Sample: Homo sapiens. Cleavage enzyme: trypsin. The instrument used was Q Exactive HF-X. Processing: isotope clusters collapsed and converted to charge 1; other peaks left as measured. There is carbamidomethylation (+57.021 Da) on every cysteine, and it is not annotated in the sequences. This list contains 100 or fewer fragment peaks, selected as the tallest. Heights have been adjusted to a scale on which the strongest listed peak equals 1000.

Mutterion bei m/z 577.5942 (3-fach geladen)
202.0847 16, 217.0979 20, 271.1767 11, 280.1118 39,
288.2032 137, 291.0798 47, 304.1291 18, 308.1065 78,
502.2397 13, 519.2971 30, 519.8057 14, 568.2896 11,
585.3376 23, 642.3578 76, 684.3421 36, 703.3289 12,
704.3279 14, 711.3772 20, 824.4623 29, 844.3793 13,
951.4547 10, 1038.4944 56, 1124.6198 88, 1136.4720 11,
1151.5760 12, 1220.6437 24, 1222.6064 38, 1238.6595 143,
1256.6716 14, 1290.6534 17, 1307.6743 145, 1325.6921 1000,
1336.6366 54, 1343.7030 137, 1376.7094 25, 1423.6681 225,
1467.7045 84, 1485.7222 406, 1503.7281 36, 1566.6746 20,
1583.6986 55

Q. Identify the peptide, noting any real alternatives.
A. FCSNSGRLS[Phospho]GPAELR
Estimated confidence: 99%

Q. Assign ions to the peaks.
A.
y2-NH3	271.1767
a2	280.1118
y2	288.2032
b2	308.1065
y10-H3PO4²⁺	519.2971
y10²⁺	568.2896
y5	585.3376
y6	642.3578
y13-H2O²⁺	703.3289
y7-H3PO4	711.3772
y8-H3PO4	824.4623
y11-H3PO4	1124.6198
y12-H3PO4	1238.6595
y13-H3PO4	1325.6921
y12	1336.6366
y13	1423.6681
y14-H3PO4	1485.7222
y14-NH3	1566.6746
y14	1583.6986

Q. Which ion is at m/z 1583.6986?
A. That's y14 at m/z 1583.6986, in other words the last 14 residues (CSNSGRLSGPAELR), charge 1+.